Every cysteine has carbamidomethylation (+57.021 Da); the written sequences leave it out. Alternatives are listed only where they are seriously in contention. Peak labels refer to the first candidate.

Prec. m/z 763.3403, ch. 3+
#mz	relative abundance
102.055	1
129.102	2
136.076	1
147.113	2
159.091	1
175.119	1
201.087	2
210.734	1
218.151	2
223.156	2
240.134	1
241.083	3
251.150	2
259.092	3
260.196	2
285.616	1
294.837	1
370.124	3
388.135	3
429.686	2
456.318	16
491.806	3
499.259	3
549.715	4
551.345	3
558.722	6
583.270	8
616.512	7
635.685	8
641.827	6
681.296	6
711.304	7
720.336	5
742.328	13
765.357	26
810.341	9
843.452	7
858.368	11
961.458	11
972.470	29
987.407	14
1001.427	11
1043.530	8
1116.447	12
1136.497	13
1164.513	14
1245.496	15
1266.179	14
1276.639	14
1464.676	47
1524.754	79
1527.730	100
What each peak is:
147.11 y1 +K
260.20 y2 +I
456.32 y4 +PV
843.45 y7 +EEE
972.47 y8 +E
1043.53 y9 +A
499.26 b4
858.37 b7 +DDE
429.69 b7++
987.41 b8 +E
1116.45 b9 +E
558.72 b9++
1245.50 b10 +E
129.10 y1-H2O
711.30 b6-H2O
549.72 b9-H2O++
370.12 EEE-H2O internal
388.14 EEE internal
102.06 imm(E)
Top candidate: [Formyl]-RKADDDEEEEAEEEEPVIK
Confidence in the match: 75%
Measured neutral mass: 2286.999 Da

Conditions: The sample comes from Chlamydomonas reinhardtii. Sample details: material: cells, membrane-enriched pellet; treatment: UV-B; time: 16 h; medium: High Salt Medium. The sample was digested using trypsin. Instrument: Q Exactive HF.